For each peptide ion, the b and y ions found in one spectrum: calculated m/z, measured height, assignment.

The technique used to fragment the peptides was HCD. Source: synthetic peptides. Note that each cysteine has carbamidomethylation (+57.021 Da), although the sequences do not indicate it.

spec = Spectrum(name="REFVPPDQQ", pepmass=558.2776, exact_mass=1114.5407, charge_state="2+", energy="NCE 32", ions=[(147.076,23,"y1"),(266.648,1,"b4(2+)"),(275.135,3,"y2"),(286.151,1,"b2"),(315.174,4,"b5(2+)"),(390.162,1,"y3"),(433.219,10,"b3"),(487.215,7,"y4"),(532.288,100,"b4"),(584.267,63,"y5"),(629.341,6,"b5"),(726.393,1,"b6"),(841.420,36,"b7"),(969.479,16,"b8")])

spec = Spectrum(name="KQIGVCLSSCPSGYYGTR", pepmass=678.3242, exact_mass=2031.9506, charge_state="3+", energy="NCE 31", ions=[(175.119,5,"y1"),(257.161,1,"b2"),(333.188,7,"y3"),(343.686,5,"b6(2+)"),(370.245,5,"b3"),(400.228,3,"b7(2+)"),(427.266,1,"b4"),(443.744,5,"b8(2+)"),(450.714,34,"y8(2+)"),(487.260,1,"b9(2+)"),(496.251,10,"y4"),(526.335,18,"b5"),(530.729,8,"y9(2+)"),(659.315,5,"y5"),(659.318,5,"b12(2+)"),(686.365,14,"b6"),(716.336,18,"y6"),(799.449,12,"b7"),(803.368,21,"y7"),(886.482,8,"b8"),(900.421,100,"y8"),(973.514,8,"b9"),(1060.452,8,"y9"),(1133.544,8,"b10"),(1147.484,7,"y10"),(1234.516,6,"y11")])

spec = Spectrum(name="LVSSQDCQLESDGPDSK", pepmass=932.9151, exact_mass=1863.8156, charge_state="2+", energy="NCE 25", ions=[(147.113,84,"y1"),(213.160,40,"b2"),(234.145,42,"y2"),(300.192,30,"b3"),(446.225,22,"y4"),(503.246,69,"y5"),(515.282,21,"b5"),(618.264,28,"y11(2+)"),(618.273,28,"y6"),(630.309,22,"b6"),(705.305,80,"y7"),(739.807,15,"y13(2+)"),(783.323,32,"y14(2+)"),(826.839,100,"y15(2+)"),(834.348,81,"y8"),(876.373,23,"y16(2+)"),(918.399,25,"b8"),(947.432,63,"y9"),(1031.483,15,"b9"),(1075.490,26,"y10"),(1235.521,40,"y11"),(1350.548,60,"y12"),(1652.670,35,"y15")])

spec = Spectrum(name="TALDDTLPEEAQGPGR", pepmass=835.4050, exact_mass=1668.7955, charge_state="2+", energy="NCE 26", ions=[(173.092,8,"b2"),(175.119,3,"y1"),(286.176,3,"b3"),(329.193,2,"y3"),(386.215,7,"y4"),(401.203,4,"b4"),(470.728,2,"y9(2+)"),(514.273,3,"y5"),(516.230,4,"b5"),(527.270,2,"y10(2+)"),(585.310,4,"y6"),(617.278,10,"b6"),(714.353,4,"y7"),(730.362,10,"b7"),(749.363,2,"y14(2+)"),(843.396,2,"y8"),(940.448,100,"y9"),(1053.532,12,"y10"),(1154.580,5,"y11"),(1269.607,7,"y12"),(1284.595,2,"b12"),(1384.634,7,"y13")])

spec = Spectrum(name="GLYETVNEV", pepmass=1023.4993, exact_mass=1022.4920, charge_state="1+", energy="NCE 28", ions=[(171.113,6,"b2"),(247.129,7,"y2"),(334.176,69,"b3"),(361.172,61,"y3"),(460.240,12,"y4"),(463.219,47,"b4"),(561.288,23,"y5"),(564.266,100,"b5"),(663.335,43,"b6"),(690.330,15,"y6"),(777.378,12,"b7"),(906.420,59,"b8")])

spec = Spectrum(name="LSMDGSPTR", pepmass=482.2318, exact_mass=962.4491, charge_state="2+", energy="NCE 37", ions=[(175.119,95,"y1"),(201.123,25,"b2"),(259.140,14,"y5(2+)"),(276.167,17,"y2"),(373.219,26,"y3"),(460.251,13,"y4"),(517.273,100,"y5"),(632.300,68,"y6"),(763.340,51,"y7"),(850.372,62,"y8")])

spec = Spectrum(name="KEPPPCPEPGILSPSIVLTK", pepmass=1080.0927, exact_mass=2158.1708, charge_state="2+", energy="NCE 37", ions=[(147.113,53,"y1"),(248.160,100,"y2"),(258.145,18,"b2"),(355.198,29,"b3"),(361.245,66,"y3"),(452.250,9,"b4"),(460.313,38,"y4"),(573.397,10,"y5"),(658.339,11,"b12(2+)"),(701.855,12,"b13(2+)"),(757.482,49,"y7"),(844.514,23,"y8"),(854.471,9,"y16(2+)"),(902.997,50,"y17(2+)"),(935.429,13,"b8"),(951.524,48,"y18(2+)"),(957.598,15,"y9"),(1202.587,16,"b11"),(1224.756,43,"y12"),(1315.672,13,"b12"),(1450.852,29,"y14"),(1707.935,15,"y16")])

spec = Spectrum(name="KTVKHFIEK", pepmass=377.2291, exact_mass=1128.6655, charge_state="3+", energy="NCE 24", ions=[(147.113,19,"y1"),(276.155,8,"y2"),(337.187,28,"y5(2+)"),(371.224,32,"b6(2+)"),(389.239,9,"y3"),(401.235,8,"y6(2+)"),(427.766,8,"b7(2+)"),(450.769,13,"y7(2+)"),(492.287,23,"b8(2+)"),(501.293,100,"y8(2+)"),(536.308,21,"y4"),(673.367,17,"y5"),(801.462,9,"y6")])

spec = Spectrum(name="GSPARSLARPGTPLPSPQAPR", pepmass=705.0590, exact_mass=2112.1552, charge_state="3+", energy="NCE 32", ions=[(145.061,7,"b2"),(175.119,33,"y1"),(272.172,13,"y2"),(284.664,9,"y5(2+)"),(376.706,18,"y7(2+)"),(448.757,49,"b9(2+)"),(469.252,8,"b5"),(481.775,6,"y9(2+)"),(568.320,21,"y5"),(576.318,16,"b12(2+)"),(655.352,12,"y6"),(681.386,35,"b14(2+)"),(687.386,31,"y13(2+)"),(722.905,8,"y14(2+)"),(740.405,6,"b8"),(752.405,100,"y7"),(773.428,36,"b16(2+)"),(779.447,8,"y15(2+)"),(822.963,43,"y16(2+)"),(865.489,6,"y8"),(885.984,25,"b18(2+)"),(921.503,35,"b19(2+)"),(962.542,38,"y9"),(970.029,7,"b20(2+)"),(1217.664,23,"y12")])

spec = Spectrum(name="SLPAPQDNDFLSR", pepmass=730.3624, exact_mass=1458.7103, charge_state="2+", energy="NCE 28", ions=[(175.119,1,"y1"),(201.123,4,"b2"),(262.151,1,"y2"),(298.176,4,"b3"),(369.213,2,"b4"),(375.235,1,"y3"),(497.733,1,"y8(2+)"),(522.303,4,"y4"),(546.259,100,"y9(2+)"),(581.778,7,"y10(2+)"),(630.304,59,"y11(2+)"),(637.330,1,"y5"),(686.846,1,"y12(2+)"),(751.373,5,"y6"),(866.400,7,"y7"),(994.459,4,"y8"),(1091.512,34,"y9"),(1162.549,5,"y10"),(1259.601,11,"y11")])

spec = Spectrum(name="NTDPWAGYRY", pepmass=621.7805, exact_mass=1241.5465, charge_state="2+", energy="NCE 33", ions=[(182.081,12,"y1"),(216.098,25,"b2"),(331.125,3,"b3"),(338.182,4,"y2"),(456.722,23,"y7(2+)"),(501.246,3,"y3"),(558.267,22,"y4"),(629.304,32,"y5"),(815.383,20,"y6"),(912.436,100,"y7"),(1027.463,18,"y8"),(1061.480,2,"b9"),(1128.511,2,"y9")])